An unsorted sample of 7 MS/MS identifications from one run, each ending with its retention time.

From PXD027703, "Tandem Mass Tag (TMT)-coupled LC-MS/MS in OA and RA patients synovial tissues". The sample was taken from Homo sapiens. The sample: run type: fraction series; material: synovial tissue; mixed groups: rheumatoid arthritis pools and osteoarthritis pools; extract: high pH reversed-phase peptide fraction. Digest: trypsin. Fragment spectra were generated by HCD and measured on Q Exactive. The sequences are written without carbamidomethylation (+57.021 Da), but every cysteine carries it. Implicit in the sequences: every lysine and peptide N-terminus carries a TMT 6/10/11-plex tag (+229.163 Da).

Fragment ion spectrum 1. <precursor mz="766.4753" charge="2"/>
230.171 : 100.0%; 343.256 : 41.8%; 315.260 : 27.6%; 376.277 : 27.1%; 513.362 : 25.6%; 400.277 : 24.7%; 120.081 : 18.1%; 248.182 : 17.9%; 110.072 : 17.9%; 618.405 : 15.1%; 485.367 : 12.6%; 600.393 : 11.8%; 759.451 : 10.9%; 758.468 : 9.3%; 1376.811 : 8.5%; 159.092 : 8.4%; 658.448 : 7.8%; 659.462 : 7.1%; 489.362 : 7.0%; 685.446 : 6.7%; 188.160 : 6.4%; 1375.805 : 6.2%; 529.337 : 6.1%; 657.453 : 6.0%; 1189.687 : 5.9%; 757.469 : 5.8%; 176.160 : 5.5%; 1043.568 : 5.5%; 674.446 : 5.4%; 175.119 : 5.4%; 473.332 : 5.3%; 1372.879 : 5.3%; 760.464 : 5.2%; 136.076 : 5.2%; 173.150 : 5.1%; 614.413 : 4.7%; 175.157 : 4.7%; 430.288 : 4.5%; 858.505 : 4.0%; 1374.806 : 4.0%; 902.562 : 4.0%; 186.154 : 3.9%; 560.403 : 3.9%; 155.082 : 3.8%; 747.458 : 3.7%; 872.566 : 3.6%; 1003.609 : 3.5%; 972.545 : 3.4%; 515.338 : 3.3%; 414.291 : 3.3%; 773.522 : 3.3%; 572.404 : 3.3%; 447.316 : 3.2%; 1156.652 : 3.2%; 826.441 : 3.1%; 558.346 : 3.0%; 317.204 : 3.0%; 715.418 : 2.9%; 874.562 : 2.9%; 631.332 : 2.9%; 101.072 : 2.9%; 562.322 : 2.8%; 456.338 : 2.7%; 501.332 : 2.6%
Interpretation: LWTEVNALK 90%
What each peak is: 376.28 y1+ | 489.36 y2+ | 560.40 y3+ | 674.45 y4+ | 773.52 y5+ | 902.56 y6+ | 1003.61 y7+ | 1189.69 y8+ | 343.26 b1+ | 529.34 b2+ | 858.51 b5+ | 972.55 b6+ | 1043.57 b7+ | 1156.65 b8+ | 315.26 a1+ | 501.33 a2+ | 757.47 parent-H2O++ | 159.09 immonium W | 230.17 cleaved tag
RT: 44.7 min

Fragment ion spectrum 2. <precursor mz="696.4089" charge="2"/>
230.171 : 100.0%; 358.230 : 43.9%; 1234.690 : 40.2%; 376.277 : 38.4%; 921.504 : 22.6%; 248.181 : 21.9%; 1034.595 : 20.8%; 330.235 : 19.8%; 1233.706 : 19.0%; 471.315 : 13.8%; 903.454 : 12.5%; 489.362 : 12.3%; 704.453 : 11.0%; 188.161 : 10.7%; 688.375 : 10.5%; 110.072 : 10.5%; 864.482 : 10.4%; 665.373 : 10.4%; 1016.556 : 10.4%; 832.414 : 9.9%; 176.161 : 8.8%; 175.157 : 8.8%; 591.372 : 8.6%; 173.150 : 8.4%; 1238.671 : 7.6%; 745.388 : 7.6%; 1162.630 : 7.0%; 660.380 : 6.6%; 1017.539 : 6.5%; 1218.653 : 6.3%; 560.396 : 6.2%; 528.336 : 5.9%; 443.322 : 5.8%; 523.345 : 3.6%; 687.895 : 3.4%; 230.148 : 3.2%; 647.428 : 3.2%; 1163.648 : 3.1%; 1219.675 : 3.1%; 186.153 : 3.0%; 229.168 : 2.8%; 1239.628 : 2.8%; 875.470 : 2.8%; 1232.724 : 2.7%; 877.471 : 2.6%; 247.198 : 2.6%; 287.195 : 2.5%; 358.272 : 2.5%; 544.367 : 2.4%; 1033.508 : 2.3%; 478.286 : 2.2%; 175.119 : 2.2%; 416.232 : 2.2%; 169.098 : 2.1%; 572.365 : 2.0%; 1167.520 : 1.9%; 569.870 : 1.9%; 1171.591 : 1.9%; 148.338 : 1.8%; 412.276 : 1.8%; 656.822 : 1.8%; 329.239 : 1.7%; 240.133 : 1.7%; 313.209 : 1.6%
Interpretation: QLGCGSALK 99%
What each peak is: 376.28 y1+ | 489.36 y2+ | 560.40 y3+ | 647.43 y4+ | 704.45 y5+ | 864.48 y6+ | 921.50 y7+ | 1034.60 y8+ | 358.23 b1+ | 471.32 b2+ | 528.34 b3+ | 688.38 b4+ | 745.39 b5+ | 832.41 b6+ | 903.45 b7+ | 1016.56 b8+ | 330.24 a1+ | 443.32 a2+ | 687.90 parent-NH3++ | 230.17 cleaved tag
RT: 23.6 min

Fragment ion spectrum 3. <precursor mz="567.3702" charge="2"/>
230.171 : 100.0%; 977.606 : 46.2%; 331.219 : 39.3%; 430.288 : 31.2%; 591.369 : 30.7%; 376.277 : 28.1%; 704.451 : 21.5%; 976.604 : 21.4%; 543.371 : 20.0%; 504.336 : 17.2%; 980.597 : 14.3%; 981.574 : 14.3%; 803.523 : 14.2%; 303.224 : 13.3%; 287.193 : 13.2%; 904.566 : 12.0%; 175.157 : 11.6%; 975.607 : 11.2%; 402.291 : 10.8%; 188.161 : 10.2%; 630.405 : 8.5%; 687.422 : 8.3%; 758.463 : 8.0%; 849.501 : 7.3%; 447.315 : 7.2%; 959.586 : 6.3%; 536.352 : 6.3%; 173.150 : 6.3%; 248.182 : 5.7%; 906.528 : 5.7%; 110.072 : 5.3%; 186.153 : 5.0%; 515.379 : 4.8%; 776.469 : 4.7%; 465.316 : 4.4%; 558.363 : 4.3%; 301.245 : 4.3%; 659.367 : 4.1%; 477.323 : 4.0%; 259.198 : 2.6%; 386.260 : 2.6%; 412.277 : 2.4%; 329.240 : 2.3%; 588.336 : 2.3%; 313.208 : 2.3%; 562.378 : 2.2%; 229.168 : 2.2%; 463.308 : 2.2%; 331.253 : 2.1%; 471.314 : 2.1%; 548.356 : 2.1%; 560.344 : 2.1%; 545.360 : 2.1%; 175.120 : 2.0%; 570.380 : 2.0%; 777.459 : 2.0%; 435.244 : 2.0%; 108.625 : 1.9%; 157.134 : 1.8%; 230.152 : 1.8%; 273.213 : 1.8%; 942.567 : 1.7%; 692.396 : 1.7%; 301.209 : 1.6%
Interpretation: TVLSGAK 99%
What each peak is: 376.28 y1+ | 447.32 y2+ | 504.34 y3+ | 591.37 y4+ | 704.45 y5+ | 803.52 y6+ | 331.22 b1+ | 430.29 b2+ | 543.37 b3+ | 630.41 b4+ | 687.42 b5+ | 758.46 b6+ | 412.28 b2-H2O+ | 303.22 a1+ | 402.29 a2+ | 515.38 a3+ | 558.36 parent-H2O++ | 230.17 cleaved tag
RT: 19.6 min

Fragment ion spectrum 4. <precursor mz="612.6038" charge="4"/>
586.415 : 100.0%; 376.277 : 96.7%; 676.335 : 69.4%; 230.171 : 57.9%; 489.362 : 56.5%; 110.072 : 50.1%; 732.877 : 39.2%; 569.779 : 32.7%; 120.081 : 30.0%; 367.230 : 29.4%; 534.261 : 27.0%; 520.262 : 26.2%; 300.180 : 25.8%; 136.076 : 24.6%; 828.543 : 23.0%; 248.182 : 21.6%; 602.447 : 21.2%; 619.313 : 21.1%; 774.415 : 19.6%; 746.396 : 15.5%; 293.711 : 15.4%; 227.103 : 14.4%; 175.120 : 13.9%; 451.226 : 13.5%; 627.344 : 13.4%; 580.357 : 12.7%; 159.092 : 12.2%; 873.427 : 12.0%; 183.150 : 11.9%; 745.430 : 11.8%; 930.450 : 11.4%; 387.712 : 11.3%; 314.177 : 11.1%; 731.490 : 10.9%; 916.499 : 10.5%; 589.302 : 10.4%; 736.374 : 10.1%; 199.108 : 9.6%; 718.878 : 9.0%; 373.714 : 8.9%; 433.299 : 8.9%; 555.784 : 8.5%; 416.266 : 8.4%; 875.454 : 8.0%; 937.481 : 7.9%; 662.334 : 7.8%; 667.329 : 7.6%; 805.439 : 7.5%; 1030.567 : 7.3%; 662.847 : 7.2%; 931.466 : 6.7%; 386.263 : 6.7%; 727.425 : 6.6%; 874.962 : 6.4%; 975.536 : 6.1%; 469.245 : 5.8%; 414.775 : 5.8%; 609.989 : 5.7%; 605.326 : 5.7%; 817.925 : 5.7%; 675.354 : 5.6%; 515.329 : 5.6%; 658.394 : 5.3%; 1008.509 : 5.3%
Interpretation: TEEFHGHAVNLLGNLPLK 99%
What each peak is: 376.28 y1+ | 489.36 y2+ | 586.42 y3+ | 293.71 y3++ | 589.30 b3+ | 736.37 b4+ | 873.43 b5+ | 930.45 b6+ | 534.26 b7++ | 569.78 b8++ | 619.31 b9++ | 676.34 b10++ | 451.23 b10+++ | 732.88 b11++ | 817.93 b13++ | 667.33 b10-H2O++ | 110.07 immonium H | 120.08 immonium F | 230.17 cleaved tag
RT: 41.4 min

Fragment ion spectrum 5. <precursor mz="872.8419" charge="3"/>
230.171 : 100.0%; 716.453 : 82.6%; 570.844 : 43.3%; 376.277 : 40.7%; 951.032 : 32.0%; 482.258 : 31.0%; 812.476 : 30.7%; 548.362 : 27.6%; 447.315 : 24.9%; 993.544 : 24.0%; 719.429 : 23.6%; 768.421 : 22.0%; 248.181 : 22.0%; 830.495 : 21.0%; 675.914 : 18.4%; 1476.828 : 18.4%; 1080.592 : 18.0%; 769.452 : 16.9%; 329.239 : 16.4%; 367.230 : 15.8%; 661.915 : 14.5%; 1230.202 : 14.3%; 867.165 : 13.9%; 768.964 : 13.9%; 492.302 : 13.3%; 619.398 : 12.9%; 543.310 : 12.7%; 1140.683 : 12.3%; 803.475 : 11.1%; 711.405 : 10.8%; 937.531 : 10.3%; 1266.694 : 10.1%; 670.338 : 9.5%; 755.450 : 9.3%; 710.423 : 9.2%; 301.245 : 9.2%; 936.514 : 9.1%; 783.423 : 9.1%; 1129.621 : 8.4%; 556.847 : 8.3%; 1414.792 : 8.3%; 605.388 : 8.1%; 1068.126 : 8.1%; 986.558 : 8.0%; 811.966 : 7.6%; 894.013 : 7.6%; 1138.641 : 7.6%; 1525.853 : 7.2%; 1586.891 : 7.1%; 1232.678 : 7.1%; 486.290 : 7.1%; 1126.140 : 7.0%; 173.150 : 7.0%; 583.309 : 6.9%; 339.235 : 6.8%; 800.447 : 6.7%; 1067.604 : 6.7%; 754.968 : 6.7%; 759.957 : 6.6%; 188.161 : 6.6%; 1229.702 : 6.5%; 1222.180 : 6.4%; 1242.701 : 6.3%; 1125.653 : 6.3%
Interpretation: HDTSLKPISVSYNPATAK 99%
What each peak is: 376.28 y1+ | 447.32 y2+ | 548.36 y3+ | 619.40 y4+ | 716.45 y5+ | 830.50 y6+ | 1080.59 y8+ | 1266.69 y10+ | 1476.83 y12+ | 1068.13 y16++ | 1125.65 y17++ | 367.23 b1+ | 482.26 b2+ | 583.31 b3+ | 670.34 b4+ | 783.42 b5+ | 1140.68 b6+ | 570.84 b6++ | 675.91 b8++ | 719.43 b9++ | 768.96 b10++ | 812.48 b11++ | 894.01 b12++ | 951.03 b13++ | 710.42 b9-H2O++ | 759.96 b10-H2O++ | 803.48 b11-H2O++ | 339.24 a1+ | 867.17 parent-NH3+++ | 230.17 cleaved tag
RT: 28.9 min

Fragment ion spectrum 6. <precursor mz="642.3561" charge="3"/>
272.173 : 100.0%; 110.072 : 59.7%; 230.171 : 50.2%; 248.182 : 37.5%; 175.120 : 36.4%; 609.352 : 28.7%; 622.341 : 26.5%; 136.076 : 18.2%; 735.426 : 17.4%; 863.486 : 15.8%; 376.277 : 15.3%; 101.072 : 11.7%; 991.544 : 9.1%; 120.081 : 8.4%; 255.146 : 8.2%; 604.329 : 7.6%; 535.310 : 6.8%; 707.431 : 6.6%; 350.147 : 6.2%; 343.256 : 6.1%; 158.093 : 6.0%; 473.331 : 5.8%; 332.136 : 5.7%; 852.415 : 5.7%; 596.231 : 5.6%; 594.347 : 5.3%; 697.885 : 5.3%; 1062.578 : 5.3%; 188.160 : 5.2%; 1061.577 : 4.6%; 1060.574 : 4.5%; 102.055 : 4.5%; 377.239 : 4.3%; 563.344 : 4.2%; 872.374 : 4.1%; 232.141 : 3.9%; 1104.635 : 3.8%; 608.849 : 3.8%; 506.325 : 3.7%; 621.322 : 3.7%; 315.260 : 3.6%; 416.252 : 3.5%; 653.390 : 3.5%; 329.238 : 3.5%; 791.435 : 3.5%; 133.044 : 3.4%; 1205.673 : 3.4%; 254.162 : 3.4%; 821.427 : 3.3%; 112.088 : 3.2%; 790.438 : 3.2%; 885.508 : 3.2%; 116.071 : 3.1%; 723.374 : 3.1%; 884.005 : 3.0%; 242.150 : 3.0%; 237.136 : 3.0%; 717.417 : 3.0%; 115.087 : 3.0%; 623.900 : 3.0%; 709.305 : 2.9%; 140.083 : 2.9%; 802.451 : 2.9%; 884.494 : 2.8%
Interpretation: FTGSLQQLTVHPDPR 99%
What each peak is: 175.12 y1+ | 272.17 y2+ | 821.43 y7+ | 1062.58 y9+ | 377.24 b1+ | 535.31 b3+ | 622.34 b4+ | 735.43 b5+ | 863.49 b6+ | 991.54 b7+ | 1104.64 b8+ | 1205.67 b9+ | 158.09 y1-NH3+ | 254.16 y2-H2O+ | 255.15 y2-NH3+ | 604.33 b4-H2O+ | 717.42 b5-H2O+ | 594.35 a4+ | 707.43 a5+ | 237.14 VH internal | 242.15 LQ internal | 350.15 HPD internal | 101.07 immonium Q | 110.07 immonium H | 112.09 immonium R-NH3 | 120.08 immonium F | 230.17 cleaved tag
RT: 34.8 min

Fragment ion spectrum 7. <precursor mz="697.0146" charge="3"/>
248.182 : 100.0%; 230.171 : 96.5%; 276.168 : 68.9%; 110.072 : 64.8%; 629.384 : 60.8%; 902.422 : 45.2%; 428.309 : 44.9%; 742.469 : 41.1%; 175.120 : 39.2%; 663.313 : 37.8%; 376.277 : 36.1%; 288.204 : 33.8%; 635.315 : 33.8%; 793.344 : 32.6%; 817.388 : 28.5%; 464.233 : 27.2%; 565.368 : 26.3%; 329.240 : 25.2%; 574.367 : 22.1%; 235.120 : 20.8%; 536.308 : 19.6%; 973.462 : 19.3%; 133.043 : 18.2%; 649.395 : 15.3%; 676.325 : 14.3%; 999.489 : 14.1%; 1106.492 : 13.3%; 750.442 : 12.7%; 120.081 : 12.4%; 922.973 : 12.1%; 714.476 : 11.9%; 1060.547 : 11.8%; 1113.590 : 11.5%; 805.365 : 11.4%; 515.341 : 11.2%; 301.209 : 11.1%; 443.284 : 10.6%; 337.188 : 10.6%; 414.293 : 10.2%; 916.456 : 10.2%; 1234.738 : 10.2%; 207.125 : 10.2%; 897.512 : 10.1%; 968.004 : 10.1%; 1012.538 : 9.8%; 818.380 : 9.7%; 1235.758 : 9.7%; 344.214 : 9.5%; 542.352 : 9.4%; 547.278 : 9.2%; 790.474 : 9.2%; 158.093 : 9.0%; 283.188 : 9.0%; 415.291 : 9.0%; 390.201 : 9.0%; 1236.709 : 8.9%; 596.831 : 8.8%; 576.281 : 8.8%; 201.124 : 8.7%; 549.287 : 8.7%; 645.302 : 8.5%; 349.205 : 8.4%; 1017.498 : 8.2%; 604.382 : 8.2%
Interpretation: CWSPGVTVAPEMCPIR 99%
What each peak is: 175.12 y1+ | 288.20 y2+ | 676.33 y5+ | 805.37 y6+ | 902.42 y7+ | 973.46 y8+ | 390.20 b1+ | 576.28 b2+ | 663.31 b3+ | 817.39 b5+ | 916.46 b6+ | 1017.50 b7+ | 158.09 y1-NH3+ | 645.30 b3-H2O+ | 999.49 b7-H2O+ | 635.32 a3+ | 133.04 immonium C(cam) | 230.17 cleaved tag
RT: 39.1 min